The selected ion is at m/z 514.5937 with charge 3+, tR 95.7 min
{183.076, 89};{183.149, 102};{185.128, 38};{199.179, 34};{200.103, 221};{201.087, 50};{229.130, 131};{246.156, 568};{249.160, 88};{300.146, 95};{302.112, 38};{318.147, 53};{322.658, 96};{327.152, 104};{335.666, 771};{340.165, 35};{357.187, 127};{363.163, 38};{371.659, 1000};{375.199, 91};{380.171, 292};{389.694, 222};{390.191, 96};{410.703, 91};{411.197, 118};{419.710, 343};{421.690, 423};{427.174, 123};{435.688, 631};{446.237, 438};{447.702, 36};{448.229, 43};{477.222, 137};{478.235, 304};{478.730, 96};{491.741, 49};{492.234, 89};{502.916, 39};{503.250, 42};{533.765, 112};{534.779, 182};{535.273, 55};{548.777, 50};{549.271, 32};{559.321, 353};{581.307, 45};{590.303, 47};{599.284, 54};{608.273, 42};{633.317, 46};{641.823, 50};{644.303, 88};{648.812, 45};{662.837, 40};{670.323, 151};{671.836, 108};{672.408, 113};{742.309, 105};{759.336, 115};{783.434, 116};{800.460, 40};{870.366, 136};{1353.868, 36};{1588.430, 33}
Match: AQYLIDQLLAEAR and a calcium ion in place of two protons (+37.947 Da), position not fixed by the fragments
Reliability: fairly confident
Measured neutral mass: 1540.759 Da
Labelled peaks: 183.076 -> b(2)-NH3; 200.103 -> b(2); 229.130 -> y(2)-NH3; 246.156 -> y(2); 357.187 -> y(3)-H2O; 363.163 -> b(3); 375.199 -> y(3); 446.237 -> y(4); 448.229 -> y(11) 3+; 477.222 -> y(8) 2+; 533.765 -> y(9) 2+; 559.321 -> y(5); 581.307 -> y(10)-H2O 2+; 590.303 -> y(10) 2+; 662.837 -> y(11)-H2O 2+; 671.836 -> y(11) 2+; 672.408 -> y(6); 742.309 -> b(6); 783.434 -> y(7)-NH3; 800.460 -> y(7); 870.366 -> b(7)

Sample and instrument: Digestion was done with trypsin. Fragmentation by HCD; spectra measured on Q Exactive.